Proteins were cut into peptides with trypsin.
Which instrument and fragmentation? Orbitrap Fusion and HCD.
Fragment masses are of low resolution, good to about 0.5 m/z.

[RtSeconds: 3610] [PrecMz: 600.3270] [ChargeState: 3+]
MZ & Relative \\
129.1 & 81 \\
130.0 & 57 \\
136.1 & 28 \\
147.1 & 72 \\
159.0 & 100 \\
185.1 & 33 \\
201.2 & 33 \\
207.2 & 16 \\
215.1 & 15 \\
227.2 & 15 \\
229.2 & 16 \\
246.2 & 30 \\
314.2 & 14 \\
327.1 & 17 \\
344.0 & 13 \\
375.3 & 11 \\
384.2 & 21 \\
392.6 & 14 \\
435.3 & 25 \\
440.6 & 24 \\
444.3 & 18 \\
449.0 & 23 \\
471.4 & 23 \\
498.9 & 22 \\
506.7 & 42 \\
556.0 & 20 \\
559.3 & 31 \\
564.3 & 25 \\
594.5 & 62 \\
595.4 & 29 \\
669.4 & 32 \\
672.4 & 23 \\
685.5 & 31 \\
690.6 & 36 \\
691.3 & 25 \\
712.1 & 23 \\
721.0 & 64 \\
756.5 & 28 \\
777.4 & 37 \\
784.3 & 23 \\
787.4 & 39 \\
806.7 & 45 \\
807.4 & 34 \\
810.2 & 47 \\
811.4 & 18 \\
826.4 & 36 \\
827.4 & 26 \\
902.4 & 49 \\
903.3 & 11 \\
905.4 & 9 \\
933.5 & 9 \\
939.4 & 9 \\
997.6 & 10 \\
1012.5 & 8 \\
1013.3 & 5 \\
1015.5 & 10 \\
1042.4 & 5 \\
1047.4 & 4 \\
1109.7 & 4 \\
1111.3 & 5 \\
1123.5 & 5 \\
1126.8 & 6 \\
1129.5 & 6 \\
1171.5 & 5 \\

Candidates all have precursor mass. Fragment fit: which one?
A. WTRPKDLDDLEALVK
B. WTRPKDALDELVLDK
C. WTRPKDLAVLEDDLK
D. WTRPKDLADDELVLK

The answer is A, WTRPKDLDDLEALVK. Compare the matched b and y ions: 21 for A, 10 for B, 12 for C and 12 for D.

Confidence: 0.99
Peak annotations: 129.1 -> y1-H2O+, 147.1 -> y1+, 159.0 -> imm(W), 229.2 -> y2-NH3+, 246.2 -> y2+, 392.6 -> b6++, 444.3 -> b3+, 506.7 -> b8++, 559.3 -> y5+, 564.3 -> b9++, 594.5 -> parent-H2O+++, 669.4 -> b5+, 672.4 -> y6+, 685.5 -> b11++, 721.0 -> b12++, 756.5 -> y13++, 777.4 -> b13++, 784.3 -> b6+, 787.4 -> y7+, 807.4 -> y14++, 902.4 -> y8+, 903.3 -> y8+ M+1, 1012.5 -> b8+, 1013.3 -> b8+ M+1, 1015.5 -> y9+